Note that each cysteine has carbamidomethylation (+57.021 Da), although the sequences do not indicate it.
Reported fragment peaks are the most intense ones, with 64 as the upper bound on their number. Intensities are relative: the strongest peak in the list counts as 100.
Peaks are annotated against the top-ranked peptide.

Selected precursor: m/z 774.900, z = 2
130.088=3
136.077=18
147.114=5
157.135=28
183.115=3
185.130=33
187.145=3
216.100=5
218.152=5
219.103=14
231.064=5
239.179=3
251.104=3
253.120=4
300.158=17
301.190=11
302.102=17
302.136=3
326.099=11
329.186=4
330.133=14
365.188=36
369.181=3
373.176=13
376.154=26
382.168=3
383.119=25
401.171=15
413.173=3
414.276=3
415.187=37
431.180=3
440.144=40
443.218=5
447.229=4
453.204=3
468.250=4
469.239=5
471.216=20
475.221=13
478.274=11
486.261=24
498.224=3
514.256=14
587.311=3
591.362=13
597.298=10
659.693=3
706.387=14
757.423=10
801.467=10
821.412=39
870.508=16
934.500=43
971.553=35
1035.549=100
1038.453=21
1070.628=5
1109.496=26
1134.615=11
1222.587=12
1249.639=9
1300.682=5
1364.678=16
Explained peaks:
y1 +K	147.114
y2 +A	218.152
y3 +M[Oxidation]	365.188
y4 +I	478.274
y5 +L	591.362
y6 +D	706.387
y7 +D	821.412
y8 +L	934.500
y9 +T	1035.549
y10 +V	1134.615
y11 +D	1249.639
y12 +D	1364.678
b2 +LA	185.130
b3 +D	300.158
b4 +D	415.187
b5 +V	514.256
y1-NH3	130.088
y3-CH4SO	301.190
y4-CH4SO	414.276
y9-CH4SO	971.553
y12-CH4SO	1300.682
b6-H2O	597.298
a2	157.135
a5	486.261
internal-DD	231.064
internal-ADD	302.102
internal-DDV	330.133
internal-ADDV	401.171
internal-DDVT	431.180
Top candidate: LADDVTLDDLIM[Oxidation]AK
Certainty: confident
Modifications: oxidation on M12
Formula: C66H113N15O25S
Intensity explained: 62%
Protein match: 26S proteasome regulatory subunit 4 (PSMC1, P62191)
Taxon: Homo sapiens
Precursor neutral mass: 1547.785 Da
Stretches of unproven order: L1-A2

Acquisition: The specimen is from Homo sapiens. These are HCD spectra.